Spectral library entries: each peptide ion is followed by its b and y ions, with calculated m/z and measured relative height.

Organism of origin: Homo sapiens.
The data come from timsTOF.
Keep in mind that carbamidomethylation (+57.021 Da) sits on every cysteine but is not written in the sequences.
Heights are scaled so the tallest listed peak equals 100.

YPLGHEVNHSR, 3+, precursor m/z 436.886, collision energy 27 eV
261.123 | 61 b2+
468.226 | 100 y8++
513.253 | 92 y4+
524.768 | 66 y9++
573.294 | 76 y10++
612.321 | 58 y5+
697.330 | 49 b6+
741.364 | 59 y6+
878.423 | 98 y7+
935.444 | 19 y8+

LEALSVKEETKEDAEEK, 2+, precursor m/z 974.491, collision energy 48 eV
243.134 | 97 b2+
314.171 | 100 b3+
427.255 | 73 b4+
476.235 | 41 y4+
591.262 | 97 y5+
613.356 | 94 b6+
720.305 | 79 y6+
848.400 | 56 y7+
949.447 | 76 y8+
999.536 | 54 b9+
1207.532 | 18 y10+
1228.678 | 28 b11+

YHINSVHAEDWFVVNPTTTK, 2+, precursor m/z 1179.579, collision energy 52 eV
301.130 | 63 b2+
349.208 | 65 y3+
528.257 | 33 b4+
547.309 | 34 y5+
615.289 | 100 b5+
661.352 | 47 y6+
714.357 | 57 b6+
760.420 | 18 y7+
859.488 | 96 y8+
922.453 | 58 b8+
1192.636 | 39 y10+

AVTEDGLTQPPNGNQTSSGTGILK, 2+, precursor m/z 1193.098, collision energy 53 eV
401.203 | 69 b4+
588.372 | 21 y6+
675.404 | 51 y7+
686.336 | 66 b7+
762.436 | 36 y8+
787.383 | 58 b8+
915.442 | 100 b9+
991.542 | 40 y10+
1109.547 | 68 b11+
1162.606 | 29 y12+

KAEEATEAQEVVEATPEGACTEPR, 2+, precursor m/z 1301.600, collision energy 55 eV
272.172 | 74 y2+
329.182 | 14 b3+
458.225 | 69 b4+
790.351 | 88 y7+
830.389 | 100 b8+
1016.447 | 59 y9+
1087.490 | 88 b10+
1485.707 | 63 b14+

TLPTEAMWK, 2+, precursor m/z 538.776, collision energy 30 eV
333.192 | 73 y2+
464.233 | 29 y3+
535.270 | 30 y4+
664.312 | 32 y5+
765.360 | 100 y6+
862.413 | 28 y7+

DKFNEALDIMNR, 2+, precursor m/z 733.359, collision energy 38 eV
244.129 | 39 b2+
391.198 | 100 b3+
420.202 | 33 y3+
505.241 | 55 b4+
533.286 | 85 y4+
634.283 | 36 b5+
648.313 | 27 y5+
705.320 | 37 b6+
761.397 | 46 y6+
818.404 | 69 b7+
832.435 | 75 y7+
933.431 | 42 b8+
961.477 | 52 y8+
1075.520 | 74 y9+
1222.589 | 7 y10+

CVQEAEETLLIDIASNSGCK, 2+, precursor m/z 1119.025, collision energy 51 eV
364.165 | 78 y3+
388.165 | 16 b3+
517.208 | 75 b4+
565.240 | 57 y5+
588.245 | 45 b5+
652.272 | 74 y6+
717.287 | 30 b6+
723.309 | 100 y7+
836.393 | 14 y8+
846.330 | 32 b7+
947.378 | 7 b8+
951.420 | 49 y9+
1064.504 | 65 y10+
1173.546 | 35 b10+
1177.588 | 49 y11+
1391.720 | 6 y13+

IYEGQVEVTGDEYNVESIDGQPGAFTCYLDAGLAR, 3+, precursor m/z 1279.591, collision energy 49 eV
416.262 | 43 y4+
591.277 | 48 b5+
602.326 | 44 y6+
690.346 | 83 b6+
715.410 | 7 y7+
756.369 | 53 y14++
819.388 | 70 b7+
878.473 | 50 y8+
918.457 | 100 b8+
1006.481 | 39 y19++
1038.504 | 9 y9+
1120.536 | 78 y21++
1139.551 | 34 y10+
1177.558 | 42 y22++
1460.159 | 36 y27++
1483.659 | 17 b13+
1511.731 | 41 y14+

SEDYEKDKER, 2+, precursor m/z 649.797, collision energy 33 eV
332.109 | 66 b3+
432.257 | 47 y3+
495.172 | 34 b4+
547.283 | 63 y4+
624.215 | 100 b5+
675.378 | 76 y5+
804.421 | 65 y6+
867.337 | 40 b7+
1082.511 | 48 y8+

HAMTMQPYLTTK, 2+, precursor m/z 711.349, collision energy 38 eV
340.144 | 100 b3+
349.208 | 65 y3+
441.191 | 96 b4+
572.232 | 69 b5+
700.291 | 77 b6+
722.408 | 71 y6+
797.343 | 58 b7+
960.407 | 61 b8+
1073.491 | 48 b9+
1174.538 | 48 b10+
1213.596 | 31 y10+